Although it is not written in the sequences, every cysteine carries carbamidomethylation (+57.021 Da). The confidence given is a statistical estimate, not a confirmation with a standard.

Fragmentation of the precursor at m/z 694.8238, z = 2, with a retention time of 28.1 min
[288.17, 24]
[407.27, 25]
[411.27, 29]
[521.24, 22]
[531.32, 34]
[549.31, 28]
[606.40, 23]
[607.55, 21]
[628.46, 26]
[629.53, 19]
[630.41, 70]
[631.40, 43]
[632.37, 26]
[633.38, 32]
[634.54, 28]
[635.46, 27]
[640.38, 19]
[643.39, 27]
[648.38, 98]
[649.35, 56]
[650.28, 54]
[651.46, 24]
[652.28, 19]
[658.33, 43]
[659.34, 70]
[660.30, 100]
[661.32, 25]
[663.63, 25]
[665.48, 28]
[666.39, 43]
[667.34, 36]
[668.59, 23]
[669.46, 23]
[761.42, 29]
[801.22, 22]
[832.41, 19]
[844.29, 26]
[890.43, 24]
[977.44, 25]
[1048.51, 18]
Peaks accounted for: 648.38 (y6) | 761.42 (y7) | 890.43 (y8) | 977.44 (y9) | 1048.51 (y10) | 628.46 (b6)
Rank 1: PNEASEISNANSR
Confidence in the match: 0.90
Modifications: none | Chemical formula: C54H89N19O24 | Theoretical neutral mass: 1387.6328 Da | Precursor error: +0.2 ppm | Bond coverage: 5 of 12 | Measured neutral mass: 1387.633 Da | Residues whose order the peaks leave open: P1-E3, S8-R13

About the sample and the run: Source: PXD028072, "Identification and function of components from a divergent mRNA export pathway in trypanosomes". Organism of origin: Trypanosoma cruzi Dm28c. Affinity-purified proteins were run into 4–12% NuPAGE gel, silver-stained, excised and digested in-gel with trypsin; peptides were analysed by nano LC-MS/MS on C18 with an Orbitrap (data-dependent CID). Experimental condition: strain: Dm28c; genotype: wild type. Digestion: trypsin. Measurements were performed with LTQ Orbitrap XL ETD as the instrument. Low-resolution MS/MS; allow 0.5 m/z on fragment masses.